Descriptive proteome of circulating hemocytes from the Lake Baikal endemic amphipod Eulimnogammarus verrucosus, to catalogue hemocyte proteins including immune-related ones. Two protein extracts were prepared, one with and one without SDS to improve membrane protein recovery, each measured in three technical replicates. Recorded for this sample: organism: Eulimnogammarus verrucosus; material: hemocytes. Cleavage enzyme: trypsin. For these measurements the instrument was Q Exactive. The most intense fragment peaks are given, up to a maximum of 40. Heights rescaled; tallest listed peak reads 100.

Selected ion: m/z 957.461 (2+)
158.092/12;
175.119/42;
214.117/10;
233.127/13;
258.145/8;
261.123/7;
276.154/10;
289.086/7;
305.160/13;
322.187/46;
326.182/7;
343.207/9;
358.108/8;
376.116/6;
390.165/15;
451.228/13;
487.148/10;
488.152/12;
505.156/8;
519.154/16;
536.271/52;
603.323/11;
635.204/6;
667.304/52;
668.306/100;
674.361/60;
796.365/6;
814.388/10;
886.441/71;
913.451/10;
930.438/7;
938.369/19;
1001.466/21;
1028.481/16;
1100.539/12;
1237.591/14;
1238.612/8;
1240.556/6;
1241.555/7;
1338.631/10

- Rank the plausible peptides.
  {"GGVASGFTHVDPDAPYPAR": "99%"}

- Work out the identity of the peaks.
  - 158.092: y1-17
- 175.119: y1
- 214.117: b3
- 233.127: int(PY-28)
- 258.145: int(VAS)
- 261.123: int(PY)
- 326.182: y3-17
- 343.207: y3
- 603.323: y5
- 674.361: y6
- 796.365: b9-18
- 814.388: b9
- 886.441: y8
- 913.451: b10
- 1001.466: y9
- 1028.481: b11
- 1100.539: y10
- 1237.591: y11
- 1240.556: b13
- 1241.555: b13 M+1
- 1338.631: y12

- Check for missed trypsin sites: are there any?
  Missed sites: 0.

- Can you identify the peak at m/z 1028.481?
  Identity of m/z 1028.481: b11 - the first 11 residues (GGVASGFTHVD), charge 1+.